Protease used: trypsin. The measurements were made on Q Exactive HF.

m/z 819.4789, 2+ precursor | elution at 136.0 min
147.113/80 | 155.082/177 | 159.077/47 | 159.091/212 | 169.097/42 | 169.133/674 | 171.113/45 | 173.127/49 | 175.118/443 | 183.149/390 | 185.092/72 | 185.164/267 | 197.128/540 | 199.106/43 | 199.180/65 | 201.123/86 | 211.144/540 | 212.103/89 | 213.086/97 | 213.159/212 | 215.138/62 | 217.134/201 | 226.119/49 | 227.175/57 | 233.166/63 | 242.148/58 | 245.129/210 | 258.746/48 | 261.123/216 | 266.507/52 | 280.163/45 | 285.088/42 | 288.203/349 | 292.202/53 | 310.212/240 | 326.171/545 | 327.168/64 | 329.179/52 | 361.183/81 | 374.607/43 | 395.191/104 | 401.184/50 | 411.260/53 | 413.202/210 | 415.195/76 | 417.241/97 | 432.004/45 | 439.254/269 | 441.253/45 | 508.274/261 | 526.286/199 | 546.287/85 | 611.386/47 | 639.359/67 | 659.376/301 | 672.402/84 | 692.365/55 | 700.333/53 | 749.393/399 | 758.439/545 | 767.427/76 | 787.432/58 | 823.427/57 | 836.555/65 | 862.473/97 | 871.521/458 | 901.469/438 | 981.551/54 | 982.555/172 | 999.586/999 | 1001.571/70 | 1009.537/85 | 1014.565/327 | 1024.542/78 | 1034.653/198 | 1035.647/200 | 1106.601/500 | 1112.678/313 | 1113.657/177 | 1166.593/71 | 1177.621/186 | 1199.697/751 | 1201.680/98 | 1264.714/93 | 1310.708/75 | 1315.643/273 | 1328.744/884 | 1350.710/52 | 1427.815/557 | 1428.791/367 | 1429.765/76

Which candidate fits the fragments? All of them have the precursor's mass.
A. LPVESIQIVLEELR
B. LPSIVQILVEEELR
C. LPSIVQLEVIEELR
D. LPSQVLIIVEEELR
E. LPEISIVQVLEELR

Candidate A.

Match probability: 99%
Peak assignments: 175.118 is y(1), 288.203 is y(2), 417.241 is y(3), 546.287 is y(4), 659.376 is y(5), 758.439 is y(6), 871.521 is y(7), 999.586 is y(8), 1112.678 is y(9), 1199.697 is y(10), 1328.744 is y(11), 1427.815 is y(12), 211.144 is b(2), 310.212 is b(3), 439.254 is b(4), 526.286 is b(5), 767.427 is b(7), 982.555 is y(8)-NH3, 292.202 is b(3)-H2O, 508.274 is b(5)-H2O, 183.149 is a(2), 411.260 is a(4), 169.133 is int(PV-CO), 173.127 is int(SI-CO), 185.164 is int(IV-CO), 197.128 is int(PV), 201.123 is int(SI), 213.159 is int(IV), 242.148 is int(IQ), 326.171 is int(PVE), 329.179 is int(SIQ), 413.202 is int(PVES)